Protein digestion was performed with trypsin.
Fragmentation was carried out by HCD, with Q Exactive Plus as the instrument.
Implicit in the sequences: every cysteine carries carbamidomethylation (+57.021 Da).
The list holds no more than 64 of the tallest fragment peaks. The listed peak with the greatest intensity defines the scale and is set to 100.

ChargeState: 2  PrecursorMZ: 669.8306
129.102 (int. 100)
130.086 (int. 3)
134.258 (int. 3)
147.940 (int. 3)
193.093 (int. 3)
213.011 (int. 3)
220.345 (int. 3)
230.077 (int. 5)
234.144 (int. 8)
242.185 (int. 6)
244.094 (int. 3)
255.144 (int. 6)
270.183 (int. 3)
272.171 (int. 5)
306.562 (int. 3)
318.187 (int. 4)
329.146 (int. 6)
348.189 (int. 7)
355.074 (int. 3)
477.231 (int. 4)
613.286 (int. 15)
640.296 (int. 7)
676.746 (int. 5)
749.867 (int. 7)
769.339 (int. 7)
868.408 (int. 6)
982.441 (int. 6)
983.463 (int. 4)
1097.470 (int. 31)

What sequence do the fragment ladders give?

The precursor, m/z 669.8306 with charge state 2+, has neutral mass 1337.647 Da.

y-ion ladder, read starting at the C-terminus, from H2O plus a proton (19.018):
y2 234.144: +215.126 = a gap that could be K + S
y3 348.189: +114.045 = N
y4 477.231: +129.042 = E
y5 640.296: +163.065 = Y
y6 769.339: +129.043 = E
y7 868.408: +99.069 = V
y8 982.441: +114.033 = N
y9 1097.470: +115.029 = D
Subtract the last y ion from the whole peptide (MH+): 241.18 = a gap that could be K + L/I

Sequence with mass gaps: {241.18}DNVEYEN{215.126}.

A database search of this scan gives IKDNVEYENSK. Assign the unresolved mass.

Gap 241.18 -> IK (241.179)
Gap 215.126 -> SK (215.127)
Total: 1337.646 Da calculated, 1337.647 Da from the precursor.

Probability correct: 99%
Matched peaks:
  129.102 y1-18
  1097.470 y9
  613.286 y10^2+
  234.144 y2
  769.339 y6
  348.189 y3
  640.296 y5
  329.146 internal DNV
  242.185 b2
  868.408 y7
  982.441 y8
  477.231 y4
  130.086 y1-17